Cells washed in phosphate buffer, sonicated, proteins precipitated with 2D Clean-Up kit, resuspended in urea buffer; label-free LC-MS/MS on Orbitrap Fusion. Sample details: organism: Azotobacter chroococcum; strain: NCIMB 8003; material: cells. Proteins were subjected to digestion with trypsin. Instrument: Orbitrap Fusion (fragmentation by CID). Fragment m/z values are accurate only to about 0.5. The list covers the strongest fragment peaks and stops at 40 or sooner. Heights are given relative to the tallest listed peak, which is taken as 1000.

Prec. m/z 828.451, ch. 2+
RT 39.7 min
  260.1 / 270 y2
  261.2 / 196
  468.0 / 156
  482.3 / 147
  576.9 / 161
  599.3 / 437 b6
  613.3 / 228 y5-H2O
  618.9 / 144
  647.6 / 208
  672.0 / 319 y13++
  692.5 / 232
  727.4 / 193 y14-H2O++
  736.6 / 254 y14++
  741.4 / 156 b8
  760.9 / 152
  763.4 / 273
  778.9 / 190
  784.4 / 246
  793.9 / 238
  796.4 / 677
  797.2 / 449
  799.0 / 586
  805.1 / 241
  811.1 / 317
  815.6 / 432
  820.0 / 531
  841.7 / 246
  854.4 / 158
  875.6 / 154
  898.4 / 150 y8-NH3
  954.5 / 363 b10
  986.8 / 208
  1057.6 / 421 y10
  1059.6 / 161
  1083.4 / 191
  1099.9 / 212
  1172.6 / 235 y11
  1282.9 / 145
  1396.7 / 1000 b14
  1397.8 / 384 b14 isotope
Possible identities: {"IAEGLDAAGRAQQDLK": "99%"}
Formula: C69H118N22O25 | Monoisotopic mass: 1654.8638 Da | Matched intensity: 38% | Neutral mass: 1654.887 Da